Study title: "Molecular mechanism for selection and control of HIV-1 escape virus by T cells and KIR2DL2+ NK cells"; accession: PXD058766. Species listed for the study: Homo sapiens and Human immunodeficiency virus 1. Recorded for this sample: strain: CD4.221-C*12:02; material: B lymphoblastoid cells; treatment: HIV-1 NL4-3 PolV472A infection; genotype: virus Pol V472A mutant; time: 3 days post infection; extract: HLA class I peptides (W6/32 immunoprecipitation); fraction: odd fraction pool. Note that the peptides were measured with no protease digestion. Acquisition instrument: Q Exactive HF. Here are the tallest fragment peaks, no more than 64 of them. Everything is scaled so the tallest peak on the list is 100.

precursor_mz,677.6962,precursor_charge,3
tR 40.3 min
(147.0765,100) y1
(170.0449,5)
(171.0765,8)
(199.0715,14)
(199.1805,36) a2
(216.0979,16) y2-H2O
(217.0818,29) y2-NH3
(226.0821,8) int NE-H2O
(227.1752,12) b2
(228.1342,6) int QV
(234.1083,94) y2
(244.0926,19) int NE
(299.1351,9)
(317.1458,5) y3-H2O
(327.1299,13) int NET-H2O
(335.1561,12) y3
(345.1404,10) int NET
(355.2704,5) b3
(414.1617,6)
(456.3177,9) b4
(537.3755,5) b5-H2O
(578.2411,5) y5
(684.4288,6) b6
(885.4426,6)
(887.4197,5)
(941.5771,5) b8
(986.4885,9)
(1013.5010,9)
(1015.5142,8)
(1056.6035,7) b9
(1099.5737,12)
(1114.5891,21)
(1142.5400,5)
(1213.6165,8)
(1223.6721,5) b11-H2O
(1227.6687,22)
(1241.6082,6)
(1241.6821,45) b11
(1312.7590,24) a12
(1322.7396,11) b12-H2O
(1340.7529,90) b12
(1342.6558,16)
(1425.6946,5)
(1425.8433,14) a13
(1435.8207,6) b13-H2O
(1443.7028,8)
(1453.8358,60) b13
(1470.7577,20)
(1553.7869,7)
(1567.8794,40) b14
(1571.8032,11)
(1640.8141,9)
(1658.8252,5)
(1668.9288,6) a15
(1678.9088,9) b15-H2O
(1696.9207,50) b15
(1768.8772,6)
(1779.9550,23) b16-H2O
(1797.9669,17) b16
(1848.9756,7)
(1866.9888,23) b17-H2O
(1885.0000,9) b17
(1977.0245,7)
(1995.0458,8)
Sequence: LIKTVETRDGQVINETSQ - very strong
Mods: none
Calculated mass: 2030.0644 Da
Precursor error: +1.2 ppm
Matched intensity: 76%
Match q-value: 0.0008
Organism: Homo sapiens
Measured neutral mass: 2030.067 Da